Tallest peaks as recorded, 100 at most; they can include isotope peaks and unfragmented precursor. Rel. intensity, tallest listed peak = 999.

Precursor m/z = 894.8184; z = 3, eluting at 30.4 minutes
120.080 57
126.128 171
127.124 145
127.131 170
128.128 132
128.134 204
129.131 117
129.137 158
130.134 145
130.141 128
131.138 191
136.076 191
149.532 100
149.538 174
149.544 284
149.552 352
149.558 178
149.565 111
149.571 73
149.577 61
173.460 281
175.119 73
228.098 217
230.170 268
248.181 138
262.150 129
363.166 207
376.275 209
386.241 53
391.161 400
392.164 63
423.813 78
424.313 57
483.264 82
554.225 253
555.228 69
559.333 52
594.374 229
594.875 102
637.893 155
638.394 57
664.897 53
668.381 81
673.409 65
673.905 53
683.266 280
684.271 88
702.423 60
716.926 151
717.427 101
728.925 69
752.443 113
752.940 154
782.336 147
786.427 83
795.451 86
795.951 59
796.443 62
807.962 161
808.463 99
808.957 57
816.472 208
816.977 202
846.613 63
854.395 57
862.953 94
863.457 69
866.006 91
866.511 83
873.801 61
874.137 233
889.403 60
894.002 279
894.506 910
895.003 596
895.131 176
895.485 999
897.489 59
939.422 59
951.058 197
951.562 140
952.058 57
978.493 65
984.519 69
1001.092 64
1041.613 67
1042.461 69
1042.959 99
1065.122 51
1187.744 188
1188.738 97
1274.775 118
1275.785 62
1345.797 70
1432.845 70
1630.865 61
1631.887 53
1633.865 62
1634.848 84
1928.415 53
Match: [+42.0106]-ANYYEVLGVQASASPEDIK[+229.1629]K[+229.1629]
P(correct): 0.99
PTMs: acetylation on the N-terminus, a TMT 6/10/11-plex tag on K19 and a TMT 6/10/11-plex tag on K20; Theoretical neutral mass: 2681.4318 Da; Precursor error: +0.6 ppm; Share of listed intensity explained: 50%; Cleavages seen: 14 of 19; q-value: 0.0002; Protein: DnaJ homolog subfamily B member 8 (DNAJB8, Q8NHS0); Precursor neutral mass: 2681.433 Da; Residues whose order the peaks leave open: A1-N2, L7-G8, P15-D17, I18-K19
Annotated peaks:
* 126.13 = tag reporter
* 127.12 = tag reporter
* 127.13 = tag reporter
* 128.13 = tag reporter
* 128.13 = tag reporter
* 129.13 = tag reporter
* 129.14 = tag reporter
* 130.13 = tag reporter
* 130.14 = tag reporter
* 131.14 = tag reporter
* 136.08 = imm Y
* 228.10 = b2
* 230.17 = tag ion
* 363.17 = a3
* 376.28 = y1
* 391.16 = b3
* 392.16 = b3 M+1
* 423.81 = y3++
* 424.31 = y3++ M+1
* 554.23 = b4
* 555.23 = b4 M+1
* 594.37 = y6++
* 594.88 = y6++ M+1
* 637.89 = y7++
* 638.39 = y7++ M+1
* 664.90 = y8-NH3++
* 673.41 = y8++
* 673.91 = y8++ M+1
* 683.27 = b5
* 684.27 = b5 M+1
* 716.93 = y9++
* 717.43 = y9++ M+1
* 752.44 = y10++
* 752.94 = y10++ M+1
* 782.34 = b6
* 807.96 = y11-NH3++
* 808.46 = y11-NH3++ M+1
* 816.47 = y11++
* 816.98 = y11++ M+1
* 846.61 = y3
* 866.01 = y12++
* 866.51 = y12++ M+1
* 951.06 = y14++
* 951.56 = y14++ M+1
* 952.06 = y14++ M+2
* 1065.12 = y16++
* 1187.74 = y6
* 1188.74 = y6 M+1
* 1274.78 = y7
* 1275.79 = y7 M+1
* 1345.80 = y8
* 1432.85 = y9

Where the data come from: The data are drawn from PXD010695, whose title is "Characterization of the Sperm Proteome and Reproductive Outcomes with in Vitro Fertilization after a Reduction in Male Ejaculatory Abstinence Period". Organism: Homo sapiens. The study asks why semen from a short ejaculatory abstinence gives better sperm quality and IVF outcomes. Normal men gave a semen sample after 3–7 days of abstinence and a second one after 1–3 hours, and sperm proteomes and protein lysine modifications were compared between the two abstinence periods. Recorded for this sample: material: sperm from semen; clinical group: normal. Digestion of the proteins employed trypsin. Spectra were acquired by HCD fragmentation; the instrument was Orbitrap Fusion.